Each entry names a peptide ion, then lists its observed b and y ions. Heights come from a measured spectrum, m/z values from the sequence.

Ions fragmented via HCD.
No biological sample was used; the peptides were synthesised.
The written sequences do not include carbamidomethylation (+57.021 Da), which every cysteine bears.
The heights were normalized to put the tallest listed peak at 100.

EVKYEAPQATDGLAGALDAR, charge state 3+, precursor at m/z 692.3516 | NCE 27
1) 175.119 : 2.0 y1
2) 229.118 : 4.0 b2
3) 246.156 : 21.0 y2
4) 337.185 : 3.0 y7++
5) 357.213 : 2.0 b3
6) 361.183 : 8.0 y3
7) 409.208 : 2.0 b7++
8) 473.237 : 7.0 b8++
9) 474.267 : 13.0 y4
10) 508.756 : 8.0 b9++
11) 520.277 : 3.0 b4
12) 530.275 : 3.0 y11++
13) 545.304 : 13.0 y5
14) 559.280 : 3.0 b10++
15) 602.326 : 100.0 y6
16) 616.793 : 2.0 b11++
17) 645.304 : 11.0 b12++
18) 649.319 : 7.0 b5
19) 673.363 : 89.0 y7
20) 678.349 : 14.0 y14++
21) 701.846 : 8.0 b13++
22) 713.868 : 4.0 y15++
23) 720.356 : 18.0 b6
24) 737.365 : 4.0 b14++
25) 765.875 : 1.0 b15++
26) 786.447 : 9.0 y8
27) 801.394 : 2.0 b16++
28) 817.409 : 2.0 b7
29) 843.468 : 27.0 y9
30) 923.968 : 3.0 y18++
31) 945.468 : 8.0 b8
32) 958.495 : 22.0 y10
33) 1016.505 : 7.0 b9
34) 1059.543 : 14.0 y11
35) 1117.552 : 1.0 b10
36) 1130.580 : 9.0 y12
37) 1232.579 : 2.0 b11
38) 1289.601 : 7.0 b12

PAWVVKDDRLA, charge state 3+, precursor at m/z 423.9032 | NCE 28
1) 169.097 : 26.0 b2
2) 355.176 : 46.0 b3
3) 359.198 : 20.0 y6++
4) 359.240 : 12.0 y3
5) 408.732 : 20.0 y7++
6) 454.245 : 45.0 b4
7) 458.267 : 31.0 y8++
8) 474.267 : 34.0 y4
9) 551.306 : 70.0 y9++
10) 553.313 : 6.0 b5
11) 586.825 : 100.0 y10++
12) 589.294 : 95.0 y5
13) 717.389 : 64.0 y6
14) 816.457 : 45.0 y7
15) 915.526 : 19.0 y8

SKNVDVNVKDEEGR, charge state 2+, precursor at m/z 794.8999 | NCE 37
1) 175.119 : 11.0 y1
2) 216.134 : 49.0 b2
3) 232.140 : 36.0 y2
4) 330.177 : 34.0 b3
5) 361.183 : 20.0 y3
6) 429.246 : 14.0 b4
7) 473.733 : 5.0 y8++
8) 490.226 : 55.0 y4
9) 523.267 : 7.0 y9++
10) 544.273 : 14.0 b5
11) 605.253 : 31.0 y5
12) 643.341 : 4.0 b6
13) 687.336 : 10.0 y12++
14) 733.348 : 50.0 y6
15) 832.416 : 24.0 y7
16) 946.459 : 71.0 y8
17) 1045.527 : 69.0 y9
18) 1099.574 : 4.0 b10
19) 1160.554 : 100.0 y10
20) 1259.623 : 34.0 y11
21) 1357.659 : 9.0 b12
22) 1373.666 : 34.0 y12

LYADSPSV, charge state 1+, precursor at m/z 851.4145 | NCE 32
1) 205.118 : 13.0 y2
2) 277.155 : 27.0 b2
3) 302.171 : 100.0 y3
4) 348.192 : 8.0 b3
5) 389.203 : 18.0 y4
6) 463.219 : 5.0 b4
7) 550.251 : 9.0 b5
8) 575.267 : 2.0 y6
9) 647.304 : 1.0 b6
10) 734.336 : 1.0 b7
11) 738.330 : 2.0 y7

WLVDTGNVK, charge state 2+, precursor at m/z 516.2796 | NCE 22
1) 147.113 : 3.0 y1
2) 246.181 : 1.0 y2
3) 300.171 : 50.0 b2
4) 399.239 : 8.0 b3
5) 417.246 : 6.0 y4
6) 514.266 : 2.0 b4
7) 518.293 : 9.0 y5
8) 633.320 : 27.0 y6
9) 732.389 : 100.0 y7
10) 845.473 : 15.0 y8